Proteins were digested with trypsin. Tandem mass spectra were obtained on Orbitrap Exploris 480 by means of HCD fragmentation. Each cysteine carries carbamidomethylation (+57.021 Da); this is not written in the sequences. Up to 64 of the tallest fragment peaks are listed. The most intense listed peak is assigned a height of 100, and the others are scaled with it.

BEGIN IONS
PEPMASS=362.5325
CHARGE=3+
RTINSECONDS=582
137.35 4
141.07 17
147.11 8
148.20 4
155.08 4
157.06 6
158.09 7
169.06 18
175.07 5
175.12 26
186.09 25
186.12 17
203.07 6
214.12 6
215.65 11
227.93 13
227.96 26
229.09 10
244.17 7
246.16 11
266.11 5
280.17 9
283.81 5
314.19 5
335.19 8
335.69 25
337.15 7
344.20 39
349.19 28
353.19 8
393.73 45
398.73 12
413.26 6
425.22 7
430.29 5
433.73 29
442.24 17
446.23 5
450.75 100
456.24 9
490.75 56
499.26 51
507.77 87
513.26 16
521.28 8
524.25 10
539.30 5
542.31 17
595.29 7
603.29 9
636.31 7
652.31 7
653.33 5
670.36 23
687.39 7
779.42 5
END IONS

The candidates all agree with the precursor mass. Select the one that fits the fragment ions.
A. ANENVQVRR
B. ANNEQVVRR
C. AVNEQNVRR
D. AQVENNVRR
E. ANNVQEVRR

The answer is E, ANNVQEVRR.

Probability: 99%
Ion assignments:
mz,ion
450.75,y7++
507.77,y8++
499.26,y8-NH3++
393.73,y6++
344.20,y5++
175.12,y1
186.09,b2
335.69,y5-NH3++
670.36,y5-NH3
169.06,b2-NH3
442.24,y7-NH3++
542.31,y4-NH3
186.12,internal NV-CO
215.65,y3++
229.09,internal NN
456.24,b8++
280.17,y4++
335.19,y5-H2O++
158.09,a2
687.39,y5
413.26,y3-NH3
214.12,internal NV
430.29,y3
314.19,y2-NH3